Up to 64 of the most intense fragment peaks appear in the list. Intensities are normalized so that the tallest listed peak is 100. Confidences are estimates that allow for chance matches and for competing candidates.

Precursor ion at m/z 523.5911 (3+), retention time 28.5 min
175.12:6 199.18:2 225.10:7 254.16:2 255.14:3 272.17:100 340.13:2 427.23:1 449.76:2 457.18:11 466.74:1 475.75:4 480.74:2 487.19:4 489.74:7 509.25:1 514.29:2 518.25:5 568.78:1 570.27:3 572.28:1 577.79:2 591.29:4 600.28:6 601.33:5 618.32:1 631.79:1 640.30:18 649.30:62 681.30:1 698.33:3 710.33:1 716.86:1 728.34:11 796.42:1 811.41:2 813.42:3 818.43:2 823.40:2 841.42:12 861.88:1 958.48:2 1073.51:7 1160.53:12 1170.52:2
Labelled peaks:
- 175.12: y1 +R
- 272.17: y2 +P
- 591.29: y5 +GFD
- 225.10: b2 +HS
- 340.13: b3 +D
- 487.19: b4 +F
- 600.28: b5 +I
- 728.34: b6 +Q
- 841.42: b7 +L
- 489.74: b8^2+ +H
- 518.25: b9^2+ +G
- 649.30: b11^2+ +FD
- 254.16: y2-H2O
- 255.14: y2-NH3
- 710.33: b6-H2O
- 823.40: b7-H2O
- 480.74: b8-H2O^2+
- 509.25: b9-H2O^2+
- 640.30: b11-H2O^2+
- 572.28: a5
- 457.18: int HGFD
Suggested sequence: HSDFIQLHGFDPR [near certain, 99%]
Precursor mass error: -1.1 ppm; Protein match: Putative glycosyltransferase EpsE (epsE2, A0A0D8FY87); Residues: 625-637; Neutral mass: 1567.751 Da

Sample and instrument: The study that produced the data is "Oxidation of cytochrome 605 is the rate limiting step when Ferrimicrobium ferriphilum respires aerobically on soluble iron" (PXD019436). The specimen is from Ferrimicrobium acidiphilum DSM 19497. Enzyme used for proteolysis: trypsin. Setup: Orbitrap Fusion, HCD.